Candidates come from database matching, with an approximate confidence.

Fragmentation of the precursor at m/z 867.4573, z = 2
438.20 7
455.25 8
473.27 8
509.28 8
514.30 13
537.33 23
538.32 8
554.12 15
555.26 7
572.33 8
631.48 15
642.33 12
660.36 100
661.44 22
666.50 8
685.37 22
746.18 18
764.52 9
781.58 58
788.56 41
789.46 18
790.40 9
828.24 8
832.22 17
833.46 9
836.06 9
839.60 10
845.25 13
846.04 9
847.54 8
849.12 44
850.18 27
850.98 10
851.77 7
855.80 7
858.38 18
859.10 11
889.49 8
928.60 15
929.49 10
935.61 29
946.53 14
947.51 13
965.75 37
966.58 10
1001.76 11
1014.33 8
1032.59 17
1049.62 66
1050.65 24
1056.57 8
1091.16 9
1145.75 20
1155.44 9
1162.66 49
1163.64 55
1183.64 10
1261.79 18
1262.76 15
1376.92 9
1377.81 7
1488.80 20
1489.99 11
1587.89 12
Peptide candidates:
#1 ATANDVINFKPTSEVK [very strong]
Formula: C76H124N20O26
Calculated mass: 1732.8996 Da
Precursor mass error: +0.3 ppm
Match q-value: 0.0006
Order taken from the database: P11-E14
Peak annotations:
mz,ion
660.36,y6
1049.62,y9
781.58,y14^2+
1162.66,y10
788.56,y7
935.61,y8
1050.65,y9 isotope
685.37,b7
661.44,y6 isotope
1488.80,b14
858.38,precursor-H2O^2+
746.18,y13^2+
1261.79,y11
789.46,y7 isotope
1032.59,y9-NH3
832.22,y15^2+
631.48,y11^2+
928.60,b9-H2O
1262.76,y11 isotope
946.53,b9
1587.89,b15
642.33,y6-H2O
1489.99,b14 isotope
1376.92,y12
473.27,b5
572.33,b6
455.25,b5-H2O
1056.57,b10-H2O
1377.81,y12 isotope

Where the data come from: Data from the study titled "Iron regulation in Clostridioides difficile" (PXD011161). The specimen is from Clostridioides difficile 050-P50-2011. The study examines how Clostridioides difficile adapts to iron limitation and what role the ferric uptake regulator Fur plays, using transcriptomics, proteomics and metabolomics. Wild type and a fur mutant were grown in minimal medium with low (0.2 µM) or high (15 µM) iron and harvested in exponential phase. Experimental condition: material: cells (cytoplasmic proteome); genotype: wild type; treatment: low iron; dose: 0.2 µM iron; time: exponential growth phase; medium: Clostridium difficile minimal medium (CDMM). Digestion was done with trypsin. Instrument: LTQ Orbitrap Elite (fragmentation by CID). Fragment masses are of low resolution, good to about 0.5 m/z.